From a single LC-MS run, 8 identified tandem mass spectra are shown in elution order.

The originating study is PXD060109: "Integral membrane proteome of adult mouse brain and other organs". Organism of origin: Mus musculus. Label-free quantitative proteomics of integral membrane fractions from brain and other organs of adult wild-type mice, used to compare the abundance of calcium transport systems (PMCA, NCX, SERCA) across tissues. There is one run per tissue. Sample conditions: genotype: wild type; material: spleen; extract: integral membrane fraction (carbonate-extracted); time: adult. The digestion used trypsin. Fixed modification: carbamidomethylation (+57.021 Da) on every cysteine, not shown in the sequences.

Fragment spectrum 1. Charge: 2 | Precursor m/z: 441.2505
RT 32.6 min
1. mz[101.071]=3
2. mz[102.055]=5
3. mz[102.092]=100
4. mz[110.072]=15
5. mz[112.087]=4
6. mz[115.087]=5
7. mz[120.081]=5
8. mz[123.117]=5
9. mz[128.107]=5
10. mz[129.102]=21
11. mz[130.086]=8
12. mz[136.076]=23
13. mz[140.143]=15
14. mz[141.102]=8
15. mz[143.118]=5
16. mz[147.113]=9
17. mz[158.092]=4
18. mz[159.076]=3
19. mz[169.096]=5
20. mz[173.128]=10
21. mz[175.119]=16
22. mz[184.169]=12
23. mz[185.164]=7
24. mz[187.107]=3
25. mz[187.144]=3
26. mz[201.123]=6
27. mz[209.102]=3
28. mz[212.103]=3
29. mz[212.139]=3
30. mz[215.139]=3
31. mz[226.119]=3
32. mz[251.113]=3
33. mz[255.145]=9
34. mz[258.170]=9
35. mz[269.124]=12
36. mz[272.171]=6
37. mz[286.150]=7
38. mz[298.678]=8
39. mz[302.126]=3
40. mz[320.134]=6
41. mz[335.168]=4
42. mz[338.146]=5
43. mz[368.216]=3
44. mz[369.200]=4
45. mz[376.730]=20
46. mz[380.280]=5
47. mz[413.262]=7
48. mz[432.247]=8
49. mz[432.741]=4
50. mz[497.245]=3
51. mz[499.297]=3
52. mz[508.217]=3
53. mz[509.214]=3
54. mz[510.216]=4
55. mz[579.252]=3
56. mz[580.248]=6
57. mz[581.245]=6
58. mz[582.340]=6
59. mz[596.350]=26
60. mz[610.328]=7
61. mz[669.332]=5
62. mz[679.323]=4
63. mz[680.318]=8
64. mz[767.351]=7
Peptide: ERPNLPR (99%)
Precursor mass error: -1.6 ppm
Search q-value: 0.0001
Stretches of unproven order: none
Labelled peaks: {"102.055": "a1", "112.087": "immonium R-NH3", "158.092": "y1-NH3", "175.119": "y1", "255.145": "y2-NH3", "269.124": "b2-NH3", "272.171": "y2", "286.150": "b2", "298.678": "y5²⁺", "368.216": "y6-NH3²⁺", "376.730": "y6²⁺", "432.247": "precursor-H2O²⁺", "432.741": "precursor-NH3²⁺", "497.245": "b4", "499.297": "y4", "596.350": "y5", "610.328": "b5"}

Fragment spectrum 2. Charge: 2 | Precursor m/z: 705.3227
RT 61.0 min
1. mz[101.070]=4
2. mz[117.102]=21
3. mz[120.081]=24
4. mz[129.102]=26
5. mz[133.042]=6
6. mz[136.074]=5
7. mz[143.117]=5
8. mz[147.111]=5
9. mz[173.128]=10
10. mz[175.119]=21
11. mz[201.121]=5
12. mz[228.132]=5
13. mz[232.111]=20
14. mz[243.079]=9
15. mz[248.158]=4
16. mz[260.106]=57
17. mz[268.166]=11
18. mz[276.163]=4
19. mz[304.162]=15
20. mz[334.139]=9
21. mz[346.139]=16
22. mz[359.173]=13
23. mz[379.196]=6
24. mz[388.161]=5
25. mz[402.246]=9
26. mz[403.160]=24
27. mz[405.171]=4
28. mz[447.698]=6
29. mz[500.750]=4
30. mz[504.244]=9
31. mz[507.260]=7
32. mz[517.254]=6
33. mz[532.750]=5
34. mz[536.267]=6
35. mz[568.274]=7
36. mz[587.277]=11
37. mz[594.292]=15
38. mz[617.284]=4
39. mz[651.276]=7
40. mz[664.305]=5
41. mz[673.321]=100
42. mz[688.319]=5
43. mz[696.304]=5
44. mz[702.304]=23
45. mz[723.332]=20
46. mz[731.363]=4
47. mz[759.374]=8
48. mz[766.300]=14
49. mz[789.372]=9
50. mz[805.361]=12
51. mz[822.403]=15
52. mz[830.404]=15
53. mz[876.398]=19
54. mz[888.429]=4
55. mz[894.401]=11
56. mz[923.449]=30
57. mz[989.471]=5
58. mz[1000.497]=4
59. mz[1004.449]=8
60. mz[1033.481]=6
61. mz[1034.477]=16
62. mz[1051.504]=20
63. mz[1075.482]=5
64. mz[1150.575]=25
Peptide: [-17.0265]-QYAGLKDM[+15.9949]AEER (99%)
Precursor mass error: +1.1 ppm
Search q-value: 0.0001
Stretches of unproven order: Q1-Y2, A9-E10
Labelled peaks: {"101.070": "immonium Q", "136.074": "immonium Y", "175.119": "y1", "304.162": "y2", "346.139": "b3", "403.160": "b4", "447.698": "y7²⁺", "504.244": "y4", "532.750": "y9²⁺", "568.274": "y10²⁺", "587.277": "y5-CH4SO", "651.276": "y5", "673.321": "precursor-CH4SO²⁺", "696.304": "precursor-H2O²⁺", "702.304": "y6-CH4SO", "759.374": "b7", "766.300": "y6", "830.404": "y7-CH4SO", "876.398": "y7-H2O", "894.401": "y7", "989.471": "y8-H2O"}
Looks chimeric with: VCVQTVESGAMTK (2+, m/z 705.34): y1 147.111, b2 260.106, b3 359.173, y5 507.260, y6 594.292, y7 723.332, y8 822.403, y9 923.449, y10 1051.504, y11 1150.575

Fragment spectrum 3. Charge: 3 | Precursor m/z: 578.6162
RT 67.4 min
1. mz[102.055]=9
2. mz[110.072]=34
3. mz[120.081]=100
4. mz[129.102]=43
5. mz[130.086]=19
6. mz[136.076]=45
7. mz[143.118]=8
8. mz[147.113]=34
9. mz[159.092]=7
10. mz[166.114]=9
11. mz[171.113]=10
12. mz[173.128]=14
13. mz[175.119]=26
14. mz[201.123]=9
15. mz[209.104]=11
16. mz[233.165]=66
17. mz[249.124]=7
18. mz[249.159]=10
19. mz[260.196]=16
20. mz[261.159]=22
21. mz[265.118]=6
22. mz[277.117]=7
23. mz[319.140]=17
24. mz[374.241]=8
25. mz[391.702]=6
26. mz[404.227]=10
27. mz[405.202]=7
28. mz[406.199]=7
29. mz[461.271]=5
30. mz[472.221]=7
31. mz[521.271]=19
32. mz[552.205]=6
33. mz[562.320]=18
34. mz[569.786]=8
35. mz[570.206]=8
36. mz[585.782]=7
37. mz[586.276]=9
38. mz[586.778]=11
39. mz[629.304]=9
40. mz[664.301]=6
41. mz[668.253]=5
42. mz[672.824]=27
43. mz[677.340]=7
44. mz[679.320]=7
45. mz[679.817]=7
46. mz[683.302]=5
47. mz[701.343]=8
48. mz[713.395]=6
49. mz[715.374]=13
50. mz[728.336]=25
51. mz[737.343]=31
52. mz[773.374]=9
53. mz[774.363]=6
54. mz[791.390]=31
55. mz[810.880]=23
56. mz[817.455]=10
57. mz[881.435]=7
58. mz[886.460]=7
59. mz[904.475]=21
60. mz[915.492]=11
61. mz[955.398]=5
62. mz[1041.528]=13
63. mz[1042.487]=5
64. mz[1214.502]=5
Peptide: LFESSEHINDTSNLK (99%)
Precursor mass error: -0.0 ppm
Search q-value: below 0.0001
Stretches of unproven order: none
Labelled peaks: {"102.055": "immonium E", "110.072": "immonium H", "120.081": "immonium F", "129.102": "y1-H2O", "130.086": "y1-NH3", "147.113": "y1", "233.165": "a2", "249.124": "int FE-CO", "260.196": "y2", "261.159": "b2", "277.117": "int FE", "374.241": "y3", "461.271": "y4", "521.271": "y9²⁺", "562.320": "y5", "585.782": "y10²⁺", "629.304": "y11²⁺", "664.301": "y12-NH3²⁺", "672.824": "y12²⁺", "677.340": "y6", "728.336": "y13-H2O²⁺", "737.343": "y13²⁺", "773.374": "y7-H2O", "774.363": "y7-NH3", "791.390": "y7", "810.880": "y14²⁺", "886.460": "y8-H2O", "904.475": "y8", "1041.528": "y9"}

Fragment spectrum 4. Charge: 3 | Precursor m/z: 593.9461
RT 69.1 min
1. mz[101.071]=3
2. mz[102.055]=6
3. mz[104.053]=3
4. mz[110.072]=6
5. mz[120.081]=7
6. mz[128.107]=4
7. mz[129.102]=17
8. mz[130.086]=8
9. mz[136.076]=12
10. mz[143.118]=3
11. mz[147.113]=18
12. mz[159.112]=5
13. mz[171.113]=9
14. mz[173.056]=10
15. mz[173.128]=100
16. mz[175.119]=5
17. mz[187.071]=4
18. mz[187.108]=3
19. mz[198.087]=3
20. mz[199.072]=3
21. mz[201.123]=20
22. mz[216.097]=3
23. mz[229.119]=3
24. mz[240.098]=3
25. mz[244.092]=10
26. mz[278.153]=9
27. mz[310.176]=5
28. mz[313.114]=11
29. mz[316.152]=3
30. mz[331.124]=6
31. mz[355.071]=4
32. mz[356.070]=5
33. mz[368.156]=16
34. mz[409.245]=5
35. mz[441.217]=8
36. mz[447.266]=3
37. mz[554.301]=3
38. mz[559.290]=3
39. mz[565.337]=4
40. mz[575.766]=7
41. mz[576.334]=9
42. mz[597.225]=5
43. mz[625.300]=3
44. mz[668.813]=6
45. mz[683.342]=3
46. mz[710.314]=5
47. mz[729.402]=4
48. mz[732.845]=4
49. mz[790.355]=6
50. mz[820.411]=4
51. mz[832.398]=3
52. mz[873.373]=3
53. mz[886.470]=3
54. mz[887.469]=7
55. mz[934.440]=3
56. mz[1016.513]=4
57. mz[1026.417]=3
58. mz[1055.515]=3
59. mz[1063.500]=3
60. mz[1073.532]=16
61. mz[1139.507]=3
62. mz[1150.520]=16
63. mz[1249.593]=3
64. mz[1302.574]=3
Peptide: SLDGASVSENHEIYMK (99%)
Precursor mass error: +1.1 ppm
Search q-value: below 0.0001
Stretches of unproven order: S1-L2, G4-A5
Labelled peaks: {"102.055": "immonium E", "104.053": "immonium M", "110.072": "immonium H", "129.102": "y1-H2O", "130.086": "y1-NH3", "136.076": "immonium Y", "147.113": "y1", "159.112": "int SV-CO", "173.056": "int DG", "173.128": "a2", "187.108": "int SV", "198.087": "int GAS-H2O", "201.123": "b2", "216.097": "int GAS", "229.119": "int LD", "244.092": "int EN", "278.153": "y2", "313.114": "int SEN-H2O", "316.152": "b3", "331.124": "int SEN", "441.217": "y3", "554.301": "y4", "575.766": "y9²⁺", "625.300": "y10²⁺", "668.813": "y11²⁺", "683.342": "y5", "732.845": "y13²⁺", "790.355": "y14²⁺", "820.411": "y6", "934.440": "y7", "1063.500": "y8", "1150.520": "y9", "1249.593": "y10"}

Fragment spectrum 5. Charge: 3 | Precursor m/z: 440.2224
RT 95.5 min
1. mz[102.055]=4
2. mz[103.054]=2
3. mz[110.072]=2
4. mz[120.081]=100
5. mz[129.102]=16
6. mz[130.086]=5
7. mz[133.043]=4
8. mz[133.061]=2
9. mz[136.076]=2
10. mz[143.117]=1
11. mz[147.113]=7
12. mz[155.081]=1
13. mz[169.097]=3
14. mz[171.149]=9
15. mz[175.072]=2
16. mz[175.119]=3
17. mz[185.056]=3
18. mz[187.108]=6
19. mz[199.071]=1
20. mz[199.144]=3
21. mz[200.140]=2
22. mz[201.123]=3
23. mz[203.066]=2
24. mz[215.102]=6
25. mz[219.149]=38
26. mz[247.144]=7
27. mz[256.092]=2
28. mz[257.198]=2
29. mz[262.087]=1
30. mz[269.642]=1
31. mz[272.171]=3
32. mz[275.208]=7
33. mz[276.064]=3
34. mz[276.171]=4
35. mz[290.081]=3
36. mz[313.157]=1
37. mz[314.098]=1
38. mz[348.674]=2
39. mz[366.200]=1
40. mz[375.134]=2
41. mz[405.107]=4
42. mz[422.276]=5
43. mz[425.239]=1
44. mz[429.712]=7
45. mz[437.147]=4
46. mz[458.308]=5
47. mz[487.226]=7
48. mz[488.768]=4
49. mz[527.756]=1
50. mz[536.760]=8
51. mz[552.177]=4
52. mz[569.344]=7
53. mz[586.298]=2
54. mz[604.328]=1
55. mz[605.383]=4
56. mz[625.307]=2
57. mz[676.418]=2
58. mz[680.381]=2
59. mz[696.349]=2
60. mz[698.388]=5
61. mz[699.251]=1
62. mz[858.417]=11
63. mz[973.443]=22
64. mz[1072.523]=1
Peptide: FVVDCEFFKK (99%)
Precursor mass error: +2.0 ppm
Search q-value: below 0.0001
Stretches of unproven order: none
Labelled peaks: {"102.055": "immonium E", "120.081": "immonium F", "129.102": "y1-H2O", "130.086": "y1-NH3", "133.043": "immonium C(cam)", "147.113": "y1", "171.149": "int VV-CO", "187.108": "int VD-CO", "199.144": "int VV", "215.102": "int VD", "219.149": "a2", "247.144": "b2", "257.198": "y2-H2O", "262.087": "int CE-CO", "275.208": "y2", "276.064": "int DC", "276.171": "int FK", "290.081": "int CE", "375.134": "int VDC", "405.107": "int DCE", "422.276": "y3", "429.712": "y6²⁺", "437.147": "int CEF", "487.226": "y7²⁺", "527.756": "y8-H2O²⁺", "536.760": "y8²⁺", "552.177": "int DCEF", "569.344": "y4", "586.298": "y9²⁺", "680.381": "y5-H2O", "698.388": "y5", "858.417": "y6", "973.443": "y7"}

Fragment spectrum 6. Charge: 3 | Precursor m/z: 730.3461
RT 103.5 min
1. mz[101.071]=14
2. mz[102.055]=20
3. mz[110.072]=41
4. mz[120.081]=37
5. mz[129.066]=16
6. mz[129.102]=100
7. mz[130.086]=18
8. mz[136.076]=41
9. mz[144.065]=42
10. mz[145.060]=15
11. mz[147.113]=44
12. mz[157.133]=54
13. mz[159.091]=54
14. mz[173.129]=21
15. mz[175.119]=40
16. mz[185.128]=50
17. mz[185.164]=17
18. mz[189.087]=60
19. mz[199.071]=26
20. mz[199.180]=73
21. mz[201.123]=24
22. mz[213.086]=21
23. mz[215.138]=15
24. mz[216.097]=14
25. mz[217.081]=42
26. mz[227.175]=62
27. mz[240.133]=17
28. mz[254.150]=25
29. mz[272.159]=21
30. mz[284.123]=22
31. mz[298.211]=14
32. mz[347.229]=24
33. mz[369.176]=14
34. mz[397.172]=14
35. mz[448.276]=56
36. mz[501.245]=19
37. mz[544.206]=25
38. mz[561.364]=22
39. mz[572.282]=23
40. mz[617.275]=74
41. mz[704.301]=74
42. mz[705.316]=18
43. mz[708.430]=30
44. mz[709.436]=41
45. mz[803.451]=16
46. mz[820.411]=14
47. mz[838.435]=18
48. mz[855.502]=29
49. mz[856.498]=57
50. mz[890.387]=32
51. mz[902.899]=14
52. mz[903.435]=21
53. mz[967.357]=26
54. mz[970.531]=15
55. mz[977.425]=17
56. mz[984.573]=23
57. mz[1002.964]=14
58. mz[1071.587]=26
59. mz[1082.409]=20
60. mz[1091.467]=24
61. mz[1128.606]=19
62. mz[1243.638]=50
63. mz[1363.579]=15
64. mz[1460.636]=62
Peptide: LLASPDASTLENSWSPDEEK (90%)
Precursor mass error: -0.3 ppm
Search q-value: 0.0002
Stretches of unproven order: P5-E11, P16-E19
Labelled peaks: {"102.055": "immonium E", "129.102": "y1-H2O", "130.086": "y1-NH3", "147.113": "y1", "159.091": "immonium W", "199.180": "a2", "227.175": "b2", "254.150": "int LAS-H2O", "272.159": "int LAS", "284.123": "int PDA", "298.211": "b3", "617.275": "y5", "704.301": "y6", "838.435": "b9-H2O", "890.387": "y7", "902.899": "y16²⁺", "977.425": "y8", "1091.467": "y9"}

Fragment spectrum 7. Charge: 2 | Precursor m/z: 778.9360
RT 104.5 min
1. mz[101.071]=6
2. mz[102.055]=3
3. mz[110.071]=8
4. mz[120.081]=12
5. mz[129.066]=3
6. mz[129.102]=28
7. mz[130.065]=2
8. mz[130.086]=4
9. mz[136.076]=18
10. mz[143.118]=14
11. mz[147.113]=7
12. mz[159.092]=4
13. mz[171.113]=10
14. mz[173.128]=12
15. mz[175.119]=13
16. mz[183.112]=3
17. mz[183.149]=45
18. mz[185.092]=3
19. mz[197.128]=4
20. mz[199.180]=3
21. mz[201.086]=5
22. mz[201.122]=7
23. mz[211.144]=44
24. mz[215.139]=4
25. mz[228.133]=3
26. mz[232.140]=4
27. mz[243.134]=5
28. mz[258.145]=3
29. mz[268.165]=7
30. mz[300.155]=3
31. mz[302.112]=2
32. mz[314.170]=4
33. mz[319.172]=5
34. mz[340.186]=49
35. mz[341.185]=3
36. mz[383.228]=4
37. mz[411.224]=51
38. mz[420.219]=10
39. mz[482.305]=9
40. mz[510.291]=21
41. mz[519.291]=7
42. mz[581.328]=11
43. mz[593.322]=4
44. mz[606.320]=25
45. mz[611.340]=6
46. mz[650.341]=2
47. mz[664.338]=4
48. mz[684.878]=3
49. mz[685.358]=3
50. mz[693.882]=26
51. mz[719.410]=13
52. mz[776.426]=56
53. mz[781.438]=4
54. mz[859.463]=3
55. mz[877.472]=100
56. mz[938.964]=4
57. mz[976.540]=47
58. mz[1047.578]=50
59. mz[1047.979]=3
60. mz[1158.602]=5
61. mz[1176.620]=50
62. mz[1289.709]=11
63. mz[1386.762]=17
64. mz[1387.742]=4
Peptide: AVPLEAVTGLSVTSGR (99%)
Precursor mass error: +0.3 ppm
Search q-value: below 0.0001
Stretches of unproven order: A1-V2
Labelled peaks: {"102.055": "immonium E", "143.118": "a2", "171.113": "b2", "173.128": "int VT-CO", "175.119": "y1", "183.112": "int VT-H2O", "183.149": "int PL-CO", "197.128": "int VP", "201.086": "int EA", "201.122": "int VT", "211.144": "int PL", "215.139": "int LE-CO", "232.140": "y2", "243.134": "int LE", "258.145": "int VTG", "268.165": "b3", "300.155": "int EAV", "314.170": "int LEA", "319.172": "y3", "340.186": "int PLE", "411.224": "int PLEA", "420.219": "y4", "510.291": "b5", "519.291": "y5", "581.328": "b6", "606.320": "y6", "611.340": "int PLEAVT", "684.878": "y14-H2O²⁺", "693.882": "y14²⁺", "719.410": "y7", "776.426": "y8", "781.438": "b8", "859.463": "y9-H2O", "877.472": "y9", "976.540": "y10", "1047.578": "y11", "1158.602": "y12-H2O", "1176.620": "y12", "1289.709": "y13", "1386.762": "y14"}

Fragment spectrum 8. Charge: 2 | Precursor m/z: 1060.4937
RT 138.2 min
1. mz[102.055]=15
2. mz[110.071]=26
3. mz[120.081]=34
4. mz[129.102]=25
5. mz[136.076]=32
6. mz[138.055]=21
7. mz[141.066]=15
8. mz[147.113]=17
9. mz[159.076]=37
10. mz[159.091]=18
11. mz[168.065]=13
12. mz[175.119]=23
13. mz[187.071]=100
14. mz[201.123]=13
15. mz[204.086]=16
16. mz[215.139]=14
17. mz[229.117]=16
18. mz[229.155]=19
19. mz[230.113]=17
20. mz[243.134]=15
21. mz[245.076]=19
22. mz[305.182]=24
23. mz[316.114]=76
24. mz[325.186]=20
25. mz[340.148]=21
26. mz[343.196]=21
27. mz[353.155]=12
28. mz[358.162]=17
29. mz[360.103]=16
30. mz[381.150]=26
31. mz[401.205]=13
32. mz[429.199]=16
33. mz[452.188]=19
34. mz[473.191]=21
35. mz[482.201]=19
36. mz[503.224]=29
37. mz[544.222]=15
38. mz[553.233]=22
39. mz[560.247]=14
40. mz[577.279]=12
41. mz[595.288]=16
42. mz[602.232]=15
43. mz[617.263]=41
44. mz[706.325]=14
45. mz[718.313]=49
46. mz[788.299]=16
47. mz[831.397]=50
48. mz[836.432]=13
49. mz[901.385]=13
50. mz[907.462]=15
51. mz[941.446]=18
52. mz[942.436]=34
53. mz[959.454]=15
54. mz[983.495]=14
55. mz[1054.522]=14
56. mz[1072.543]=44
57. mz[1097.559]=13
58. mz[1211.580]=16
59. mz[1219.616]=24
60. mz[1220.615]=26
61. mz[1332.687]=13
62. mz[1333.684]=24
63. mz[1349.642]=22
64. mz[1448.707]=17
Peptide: GEELDEDLFLQLTGGHEAF (99%)
Precursor mass error: -0.8 ppm
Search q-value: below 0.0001
Stretches of unproven order: G1-E2, E6-D7, H16-E17, A18-F19
Labelled peaks: {"102.055": "immonium E", "110.071": "immonium H", "120.081": "immonium F", "159.076": "a2", "187.071": "b2", "201.123": "int LD-CO", "215.139": "int LT", "229.117": "int LD", "243.134": "int EL", "245.076": "int DE", "316.114": "b3", "325.186": "int QLT-H2O", "340.148": "int ELD-H2O", "343.196": "int QLT", "353.155": "int TGGH", "358.162": "int ELD", "360.103": "int DED", "381.150": "int GGHE", "401.205": "a4", "429.199": "b4", "473.191": "int LDED", "503.224": "y4", "544.222": "b5", "560.247": "y5", "617.263": "y6", "718.313": "y7", "788.299": "b7", "831.397": "y8", "901.385": "b8", "941.446": "y9-H2O", "942.436": "b17²⁺", "959.454": "y9", "1054.522": "y10-H2O", "1072.543": "y10", "1219.616": "y11", "1220.615": "y11 13C", "1332.687": "y12"}